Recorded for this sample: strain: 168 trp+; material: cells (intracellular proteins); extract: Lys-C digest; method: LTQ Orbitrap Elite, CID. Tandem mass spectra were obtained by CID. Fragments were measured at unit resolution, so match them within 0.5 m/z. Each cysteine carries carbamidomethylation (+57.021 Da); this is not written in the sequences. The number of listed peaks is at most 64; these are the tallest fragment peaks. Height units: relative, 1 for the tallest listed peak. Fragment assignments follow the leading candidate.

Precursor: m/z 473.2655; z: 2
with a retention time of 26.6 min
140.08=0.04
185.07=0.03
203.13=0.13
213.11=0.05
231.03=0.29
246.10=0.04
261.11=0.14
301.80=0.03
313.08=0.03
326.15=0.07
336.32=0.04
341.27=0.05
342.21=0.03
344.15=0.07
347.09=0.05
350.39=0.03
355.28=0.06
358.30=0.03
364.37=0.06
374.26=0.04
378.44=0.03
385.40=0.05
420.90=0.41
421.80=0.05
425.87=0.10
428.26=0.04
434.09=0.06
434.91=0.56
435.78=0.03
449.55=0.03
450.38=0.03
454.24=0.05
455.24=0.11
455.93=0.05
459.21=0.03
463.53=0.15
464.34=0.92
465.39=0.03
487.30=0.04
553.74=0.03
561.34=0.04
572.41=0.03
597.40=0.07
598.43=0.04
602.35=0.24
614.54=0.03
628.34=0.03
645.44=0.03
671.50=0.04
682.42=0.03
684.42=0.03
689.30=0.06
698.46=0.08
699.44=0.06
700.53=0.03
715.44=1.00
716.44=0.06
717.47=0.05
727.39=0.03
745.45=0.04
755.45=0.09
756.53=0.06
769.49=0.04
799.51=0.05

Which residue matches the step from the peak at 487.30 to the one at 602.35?
The gap equals 115.05 and corresponds to aspartate (D), which has a residue mass of 115.03.

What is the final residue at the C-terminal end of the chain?
It is lysine (K).

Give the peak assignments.
| m/z | ion |
|---|---|
| 203.13 | a(2) |
| 213.11 | b(2)-H2O |
| 231.03 | b(2) |
| 326.15 | b(3)-H2O |
| 344.15 | b(3) |
| 374.26 | y(3) |
| 459.21 | b(4) |
| 464.34 | precursor-H2O++ |
| 487.30 | y(4) |
| 572.41 | b(5) |
| 602.35 | y(5) |
| 671.50 | b(6) |
| 698.46 | y(6)-NH3 |
| 715.44 | y(6) |
| 716.44 | y(6) iso1 |
| 799.51 | b(7) |

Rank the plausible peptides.
TELDIVQK (0.98)

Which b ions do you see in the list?
b2, b3, b4, b5, b6 and b7.